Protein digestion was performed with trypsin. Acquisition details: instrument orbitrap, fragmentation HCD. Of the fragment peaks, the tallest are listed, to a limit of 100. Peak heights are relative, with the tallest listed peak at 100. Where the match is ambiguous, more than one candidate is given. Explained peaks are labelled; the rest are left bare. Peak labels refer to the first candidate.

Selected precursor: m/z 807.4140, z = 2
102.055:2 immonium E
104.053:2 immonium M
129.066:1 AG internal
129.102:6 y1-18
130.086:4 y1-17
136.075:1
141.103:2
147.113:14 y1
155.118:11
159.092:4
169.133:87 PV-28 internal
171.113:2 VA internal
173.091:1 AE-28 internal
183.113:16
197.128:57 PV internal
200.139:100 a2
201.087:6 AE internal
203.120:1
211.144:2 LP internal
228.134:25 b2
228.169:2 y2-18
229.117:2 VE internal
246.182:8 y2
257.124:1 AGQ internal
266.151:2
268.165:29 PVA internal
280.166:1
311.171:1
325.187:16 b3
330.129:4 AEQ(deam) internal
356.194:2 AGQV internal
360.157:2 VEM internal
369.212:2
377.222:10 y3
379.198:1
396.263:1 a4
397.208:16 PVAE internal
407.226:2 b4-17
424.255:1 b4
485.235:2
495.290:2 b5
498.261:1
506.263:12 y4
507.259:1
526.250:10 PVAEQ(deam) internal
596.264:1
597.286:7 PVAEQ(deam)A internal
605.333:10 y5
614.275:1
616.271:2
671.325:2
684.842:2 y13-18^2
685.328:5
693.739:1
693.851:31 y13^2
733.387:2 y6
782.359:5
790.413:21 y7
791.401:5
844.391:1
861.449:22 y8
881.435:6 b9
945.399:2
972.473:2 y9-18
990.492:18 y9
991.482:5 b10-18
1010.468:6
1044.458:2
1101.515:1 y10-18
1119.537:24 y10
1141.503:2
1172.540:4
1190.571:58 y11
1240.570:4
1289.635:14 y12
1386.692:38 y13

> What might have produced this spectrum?
NLPVAEQ(deam)AGQVEMVK - confident

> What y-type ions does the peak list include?
y1, y2, y3, y4, y5, y6, y7, y8, y9, y10, y11, y12 and y13.

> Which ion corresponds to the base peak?
The ion at m/z 200.139 is a2, corresponding to the first 2 residues (NL), charge 1+, minus CO.

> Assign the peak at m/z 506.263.
m/z 506.263 represents y4, namely the last 4 residues (EMVK), charge 1+.